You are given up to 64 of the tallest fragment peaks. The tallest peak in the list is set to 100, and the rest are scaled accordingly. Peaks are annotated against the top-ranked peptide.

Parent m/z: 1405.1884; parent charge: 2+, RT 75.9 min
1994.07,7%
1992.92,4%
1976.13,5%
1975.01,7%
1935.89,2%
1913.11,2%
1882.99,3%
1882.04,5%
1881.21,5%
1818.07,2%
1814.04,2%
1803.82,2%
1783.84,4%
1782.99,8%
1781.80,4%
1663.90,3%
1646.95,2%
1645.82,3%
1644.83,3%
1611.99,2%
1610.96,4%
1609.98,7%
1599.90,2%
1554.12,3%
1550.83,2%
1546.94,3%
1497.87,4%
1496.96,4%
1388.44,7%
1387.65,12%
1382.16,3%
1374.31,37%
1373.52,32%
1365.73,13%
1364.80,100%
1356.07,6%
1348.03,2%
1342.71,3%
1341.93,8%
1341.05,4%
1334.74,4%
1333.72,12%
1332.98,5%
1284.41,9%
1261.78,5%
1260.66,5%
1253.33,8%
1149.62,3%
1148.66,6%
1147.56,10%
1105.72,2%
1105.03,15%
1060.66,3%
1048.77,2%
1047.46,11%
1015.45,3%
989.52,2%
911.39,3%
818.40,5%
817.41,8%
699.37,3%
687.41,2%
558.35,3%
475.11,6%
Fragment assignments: 817.41 [y7]; 989.52 [y9 +GD]; 1060.66 [y10 +A]; 1147.56 [y11 +S]; 1260.66 [y12 +L]; 1496.96 [y14 +VH]; 1609.98 [y15 +I]; 1781.80 [y17 +GD]; 1047.46 [y20++ +LVV]; 1105.03 [y21++ +D]; 1284.41 [y24++ +PM(+15.99)D]; 1992.92 [b19]; 911.39 [b8-H2O]; 1644.83 [b15-H2O]; 1975.01 [b19-H2O]; 818.40 [y7 isotope]; 1148.66 [y11 isotope]; 1497.87 [y14 isotope]; 1610.96 [y15 isotope]; 1976.13 [b19-H2O isotope]
Putative IDs:
1. EIPM(+15.99)DDLVVGDIVHLSAGDM(+15.99)IPADVR (50%)
2. ELPM(+15.99)DDLVVGDIVHLSAGDM(+15.99)IPADVR (50%)
Mass alone cannot separate the I and L versions.
Neutral mass: 2808.362 Da

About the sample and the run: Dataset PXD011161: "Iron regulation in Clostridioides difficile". Organism(s): Clostridioides difficile 050-P50-2011. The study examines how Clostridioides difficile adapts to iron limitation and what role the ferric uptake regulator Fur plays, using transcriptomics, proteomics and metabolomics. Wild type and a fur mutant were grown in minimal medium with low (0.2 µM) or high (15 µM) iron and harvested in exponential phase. Cleaved with trypsin. Spectra were recorded on LTQ Orbitrap Elite using CID fragmentation. The fragment scans are low resolution (about ±0.5 m/z).